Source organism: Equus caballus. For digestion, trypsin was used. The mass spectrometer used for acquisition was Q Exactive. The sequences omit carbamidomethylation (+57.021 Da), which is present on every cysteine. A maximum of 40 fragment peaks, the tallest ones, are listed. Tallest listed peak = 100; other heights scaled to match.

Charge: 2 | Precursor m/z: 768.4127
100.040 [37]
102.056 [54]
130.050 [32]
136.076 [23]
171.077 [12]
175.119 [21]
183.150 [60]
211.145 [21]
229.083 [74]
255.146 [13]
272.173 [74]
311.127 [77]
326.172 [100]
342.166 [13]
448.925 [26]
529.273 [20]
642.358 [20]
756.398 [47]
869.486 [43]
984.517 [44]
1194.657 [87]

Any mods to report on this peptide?
Yes; acetylation on the N-terminus.

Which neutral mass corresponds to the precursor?
1534.811 Da, the result of (m/z minus 1.00728) times 2.

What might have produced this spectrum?
(+42.01)-GELPLDINIQEPR
Confidence in the match: 0.99

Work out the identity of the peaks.
100.04 b1, 102.06 imm E, 175.12 y1, 183.15 internal LP-CO, 211.15 internal LP, 229.08 b2, 255.15 y2-NH3, 272.17 y2, 326.17 internal PLD, 342.17 b3, 529.27 y4, 642.36 y5, 756.40 y6, 869.49 y7, 984.52 y8, 1194.66 y10